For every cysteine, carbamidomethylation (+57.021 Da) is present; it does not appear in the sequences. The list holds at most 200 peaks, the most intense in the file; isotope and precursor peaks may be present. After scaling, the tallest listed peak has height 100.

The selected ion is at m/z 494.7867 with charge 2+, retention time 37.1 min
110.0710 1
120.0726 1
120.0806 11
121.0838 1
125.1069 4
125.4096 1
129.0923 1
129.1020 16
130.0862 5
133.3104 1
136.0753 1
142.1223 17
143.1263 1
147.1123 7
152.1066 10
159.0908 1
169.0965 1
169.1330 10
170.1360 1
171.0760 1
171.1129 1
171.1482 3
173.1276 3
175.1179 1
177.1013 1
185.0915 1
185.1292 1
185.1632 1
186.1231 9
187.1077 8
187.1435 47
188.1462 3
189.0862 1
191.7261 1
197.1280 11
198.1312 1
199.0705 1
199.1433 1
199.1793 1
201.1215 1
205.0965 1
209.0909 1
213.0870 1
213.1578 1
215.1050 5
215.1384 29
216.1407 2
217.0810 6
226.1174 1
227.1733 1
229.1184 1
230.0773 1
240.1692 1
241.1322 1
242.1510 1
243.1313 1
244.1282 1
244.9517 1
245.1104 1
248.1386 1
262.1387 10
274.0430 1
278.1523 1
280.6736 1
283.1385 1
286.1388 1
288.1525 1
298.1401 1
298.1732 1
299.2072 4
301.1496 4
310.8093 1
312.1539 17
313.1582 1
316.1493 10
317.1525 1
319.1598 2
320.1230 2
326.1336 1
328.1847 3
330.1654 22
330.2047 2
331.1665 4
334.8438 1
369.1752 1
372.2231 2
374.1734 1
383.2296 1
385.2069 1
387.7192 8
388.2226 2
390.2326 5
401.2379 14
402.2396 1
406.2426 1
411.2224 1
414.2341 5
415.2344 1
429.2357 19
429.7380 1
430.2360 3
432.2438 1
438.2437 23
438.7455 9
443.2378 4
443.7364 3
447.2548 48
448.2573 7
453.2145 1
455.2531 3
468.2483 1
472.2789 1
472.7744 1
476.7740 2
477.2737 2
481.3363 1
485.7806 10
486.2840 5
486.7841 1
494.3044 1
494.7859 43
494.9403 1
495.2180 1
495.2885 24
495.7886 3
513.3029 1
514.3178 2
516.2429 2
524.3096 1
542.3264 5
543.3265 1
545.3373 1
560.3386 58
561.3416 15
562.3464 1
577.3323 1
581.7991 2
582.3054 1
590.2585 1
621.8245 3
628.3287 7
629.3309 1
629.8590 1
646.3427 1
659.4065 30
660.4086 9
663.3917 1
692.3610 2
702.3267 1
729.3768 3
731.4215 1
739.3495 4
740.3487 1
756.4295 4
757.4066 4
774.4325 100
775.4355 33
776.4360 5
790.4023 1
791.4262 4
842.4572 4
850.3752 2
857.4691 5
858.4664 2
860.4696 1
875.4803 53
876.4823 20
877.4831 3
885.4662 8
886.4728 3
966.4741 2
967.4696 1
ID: LTDVIGKDK, almost certain, 99%
Modifications: none; Elemental formula: C43H77N11O15; Calculated mass: 987.5601 Da; Mass error: -1.2 ppm; Share of listed intensity explained: 80%; Cleavages seen: 8 of 8; Protein match: 2-amino-3-carboxymuconate-6-semialdehyde decarboxylase (ACMSD, Q8TDX5); Position in protein: 277-285; Order taken from the database: none
Assigned peaks:
147.11,y1
262.14,y2
390.23,y3
447.25,y4
560.34,y5
280.67,y5^2+
659.41,y6
330.20,y6^2+
774.43,y7
387.72,y7^2+
875.48,y8
438.24,y8^2+
215.14,b2
330.17,b3
429.24,b4
842.46,b8
129.10,y1-H2O
130.09,y1-NH3
244.13,y2-H2O
245.11,y2-NH3
372.22,y3-H2O
756.43,y7-H2O
757.41,y7-NH3
857.47,y8-H2O
197.13,b2-H2O
312.15,b3-H2O
411.22,b4-H2O
524.31,b5-H2O
187.14,a2
401.24,a4
485.78,precursor-H2O^2+
494.79,precursor^2+
171.11,internal IG
185.16,internal VI-CO
186.12,internal GK
189.09,internal TD-CO
199.07,internal TD-H2O
213.16,internal VI
217.08,internal TD
298.14,internal TDV-H2O
299.21,internal IGK
301.15,internal GKD
316.15,internal TDV
328.18,internal DVI
385.21,internal DVIG
414.23,internal IGKD
188.15,a2 13C
198.13,b2-H2O 13C
216.14,b2 13C
313.16,b3-H2O 13C
317.15,internal TDV 13C
331.17,b3 13C
388.22,y7^2+ 13C
402.24,a4 13C
415.23,internal IGKD 13C
430.24,b4 13C
438.75,y8^2+ 13C
448.26,y4 13C
486.28,precursor-H2O^2+ 13C
486.78,precursor-H2O^2+ 13C2
495.29,precursor^2+ 13C
495.79,precursor^2+ 13C2
561.34,y5 13C
562.35,y5 13C2
660.41,y6 13C
775.44,y7 13C
776.44,y7 13C2
858.47,y8-H2O 13C
876.48,y8 13C
877.48,y8 13C2

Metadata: The sample under study is from Homo sapiens. Peptide fragmentation: HCD.